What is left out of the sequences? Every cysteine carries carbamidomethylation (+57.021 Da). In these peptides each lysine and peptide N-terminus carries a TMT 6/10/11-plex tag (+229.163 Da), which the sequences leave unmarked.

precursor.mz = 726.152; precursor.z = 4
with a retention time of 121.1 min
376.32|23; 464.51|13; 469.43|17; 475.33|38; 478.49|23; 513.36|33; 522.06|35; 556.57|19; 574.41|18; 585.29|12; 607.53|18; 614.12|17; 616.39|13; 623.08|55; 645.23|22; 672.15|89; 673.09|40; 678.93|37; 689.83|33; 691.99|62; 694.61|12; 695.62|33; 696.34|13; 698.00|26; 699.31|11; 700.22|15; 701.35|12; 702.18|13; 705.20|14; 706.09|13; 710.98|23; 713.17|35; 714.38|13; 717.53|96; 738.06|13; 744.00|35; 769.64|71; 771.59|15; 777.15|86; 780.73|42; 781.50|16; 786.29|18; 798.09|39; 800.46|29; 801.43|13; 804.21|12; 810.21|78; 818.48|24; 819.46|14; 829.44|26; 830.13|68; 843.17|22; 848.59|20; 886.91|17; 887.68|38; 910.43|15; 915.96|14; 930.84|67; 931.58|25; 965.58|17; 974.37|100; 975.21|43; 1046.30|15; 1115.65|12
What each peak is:
376.32 → y(1)
475.33 → y(2)
574.41 → y(3)
672.15 → y(10) 2+
786.29 → y(12) 2+
886.91 → y(14) 2+
930.84 → y(15) 2+
974.37 → y(16) 2+
695.62 → y(17) 3+
616.39 → b(4)
717.53 → b(5)
818.48 → b(6)
478.49 → b(7) 2+
522.06 → b(8) 2+
623.08 → b(10) 2+
780.73 → b(13) 2+
744.00 → b(19) 3+
800.46 → b(6)-H2O
771.59 → b(13)-H2O 2+
801.43 → b(6)-H2O M+1
819.46 → b(6) M+1
Peptide candidates:
- VSTVTTHSSDSEVPSRVTEVVVK 0.99
Mods: only the fixed ones; Elemental formula: C119[13C]8H215N31[15N]2O43; Calculated monoisotopic mass: 2900.5861 Da; Explained intensity: 41%; Bonds covered: 13 of 22; Measured neutral mass: 2900.579 Da

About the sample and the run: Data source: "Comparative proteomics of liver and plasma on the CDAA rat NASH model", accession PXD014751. The sample material stems from Rattus norvegicus. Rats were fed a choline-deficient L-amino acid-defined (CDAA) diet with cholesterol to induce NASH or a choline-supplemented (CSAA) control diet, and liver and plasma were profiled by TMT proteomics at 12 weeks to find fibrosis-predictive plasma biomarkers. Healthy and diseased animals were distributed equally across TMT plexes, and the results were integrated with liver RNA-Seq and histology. Experimental condition: strain: Han Wistar (RjHan:WI); time: 12 weeks on diet; diet: CDAA and CSAA animals mixed in one TMT plex. Enzymatic digestion was performed using trypsin. MS/MS on Orbitrap Fusion Lumos, fragmentation by CID. The fragment scans are low resolution (about ±0.5 m/z).